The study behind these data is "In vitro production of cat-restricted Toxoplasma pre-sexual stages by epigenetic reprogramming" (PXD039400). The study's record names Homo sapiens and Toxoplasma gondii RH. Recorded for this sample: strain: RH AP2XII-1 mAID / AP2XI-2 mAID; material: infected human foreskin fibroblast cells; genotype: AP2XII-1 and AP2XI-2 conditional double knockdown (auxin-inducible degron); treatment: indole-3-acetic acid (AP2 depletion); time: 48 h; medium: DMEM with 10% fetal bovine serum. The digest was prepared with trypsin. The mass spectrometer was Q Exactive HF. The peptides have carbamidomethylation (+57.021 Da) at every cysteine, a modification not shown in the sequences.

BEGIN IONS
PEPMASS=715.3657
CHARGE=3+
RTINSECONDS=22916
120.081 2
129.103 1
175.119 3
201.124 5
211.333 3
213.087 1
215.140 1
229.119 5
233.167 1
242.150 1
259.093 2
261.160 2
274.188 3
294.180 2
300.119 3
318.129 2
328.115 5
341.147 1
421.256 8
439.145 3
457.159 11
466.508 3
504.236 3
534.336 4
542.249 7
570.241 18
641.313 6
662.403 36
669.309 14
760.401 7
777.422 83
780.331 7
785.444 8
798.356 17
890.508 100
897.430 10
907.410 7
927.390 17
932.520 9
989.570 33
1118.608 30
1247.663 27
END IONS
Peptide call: VEPDDELVEEVIDQLFVR
Conf.: very strong, 99%
Other possibilities: none in contention
PTMs: none | Formula: C95H150N22O34 | Calculated monoisotopic mass: 2143.0685 Da | Mass error: +3.2 ppm | Matched intensity: 85% | Precursor neutral mass: 2143.075 Da
What each peak is:
| m/z | ion |
|---|---|
| 890.508 | y(7) |
| 777.422 | y(6) |
| 662.403 | y(5) |
| 989.570 | y(8) |
| 1118.608 | y(9) |
| 1247.663 | y(10) |
| 570.241 | internal PDDEL |
| 798.356 | b(7) |
| 669.309 | internal PDDELV |
| 457.159 | internal EPDD |
| 897.430 | b(8) |
| 421.256 | y(3) |
| 780.331 | b(7)-H2O |
| 760.401 | y(6)-NH3 |
| 229.119 | b(2) |
| 328.115 | internal PDD |
| 201.124 | a(2) |
| 534.336 | y(4) |
| 175.119 | y(1) |
| 274.188 | y(2) |
| 120.081 | F immonium |
| 261.160 | internal LF |
| 259.093 | internal EE |
| 233.167 | internal LF-CO |
| 213.087 | internal PD |
| 242.150 | internal QL |